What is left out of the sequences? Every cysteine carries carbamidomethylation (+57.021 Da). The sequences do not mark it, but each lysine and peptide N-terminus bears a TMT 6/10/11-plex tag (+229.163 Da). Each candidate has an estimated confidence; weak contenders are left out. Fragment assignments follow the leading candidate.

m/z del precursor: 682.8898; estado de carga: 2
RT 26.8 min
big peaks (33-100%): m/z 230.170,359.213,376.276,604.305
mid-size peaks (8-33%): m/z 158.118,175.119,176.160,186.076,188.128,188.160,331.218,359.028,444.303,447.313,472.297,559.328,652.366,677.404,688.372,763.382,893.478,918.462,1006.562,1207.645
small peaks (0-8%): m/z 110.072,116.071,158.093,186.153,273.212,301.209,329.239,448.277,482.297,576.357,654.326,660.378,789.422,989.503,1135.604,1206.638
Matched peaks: 230.170: intact tag; 331.218: a1; 359.213: b1; 376.276: y1; 444.303: a2; 447.313: y2; 472.297: b2; 559.328: b3; 576.357: y3; 660.378: y4-NH3; 677.404: y4; 688.372: b4; 789.422: b5; 893.478: y6; 918.462: b6; 989.503: b7; 1006.562: y7
Sequence: EISETEAK, probability 0.99
Chemical formula: C53[13C]8H103N11[15N]2O21
Calculated mass: 1363.7601 Da
Share of listed intensity explained: 59%
Bonds covered: 7 of 7
Protein: Transcription factor E3 (Tfe3, Q64092)
Protein positions: 331-338
Order not fixed by the main ion series: none

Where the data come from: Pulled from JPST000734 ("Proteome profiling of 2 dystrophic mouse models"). Species: Mus musculus. Sample conditions: strain: C57BL/6 background; material: tibialis anterior muscle; health: mixed: healthy and Duchenne muscular dystrophy models; multiplexed genotypes: wild type, mdx, mdx52 (3 mice each); fraction: IEF fraction 32. Peptides were produced with trypsin as the protease. Instrument and fragmentation method: Q Exactive, HCD.